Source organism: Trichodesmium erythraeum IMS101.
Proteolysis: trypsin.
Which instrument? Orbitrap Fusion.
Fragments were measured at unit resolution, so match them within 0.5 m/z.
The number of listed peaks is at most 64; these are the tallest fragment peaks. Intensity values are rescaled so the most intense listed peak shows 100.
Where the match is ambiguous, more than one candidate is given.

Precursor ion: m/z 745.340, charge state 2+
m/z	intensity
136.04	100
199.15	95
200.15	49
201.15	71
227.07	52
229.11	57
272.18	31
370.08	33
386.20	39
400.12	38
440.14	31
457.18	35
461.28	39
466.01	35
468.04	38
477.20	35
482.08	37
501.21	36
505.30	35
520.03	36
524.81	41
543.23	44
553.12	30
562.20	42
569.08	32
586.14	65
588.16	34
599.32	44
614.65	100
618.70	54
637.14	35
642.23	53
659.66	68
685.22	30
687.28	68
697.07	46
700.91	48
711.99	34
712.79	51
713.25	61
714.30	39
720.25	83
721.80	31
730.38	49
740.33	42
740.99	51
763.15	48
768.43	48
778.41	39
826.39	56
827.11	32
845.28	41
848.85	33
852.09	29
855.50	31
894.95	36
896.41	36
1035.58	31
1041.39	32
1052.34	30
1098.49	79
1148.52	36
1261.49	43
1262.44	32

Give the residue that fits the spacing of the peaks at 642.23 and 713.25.
With a residue mass of 71.04, alanine (A) matches the gap of 71.02.

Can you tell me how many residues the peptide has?
13 amino acid residues.

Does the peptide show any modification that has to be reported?
Yes, this peptide carries carbamidomethylation on C9.

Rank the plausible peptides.
DLYGSQIAC[+57.0215]YSGR (99%)

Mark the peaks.
m/z 136.04: immonium Y
m/z 201.15: a2+
m/z 229.11: b2+
m/z 642.23: y5+
m/z 713.25: y6+
m/z 826.39: y7+
m/z 1041.39: y9+
m/z 1098.49: y10+
m/z 1261.49: y11+
m/z 1262.44: y11+ iso1

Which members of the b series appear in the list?
b2.

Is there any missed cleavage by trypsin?
Missed cleavages: none.

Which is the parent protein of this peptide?
Helicase-like (Tery_3118, Q10WY7), residues 797 to 809.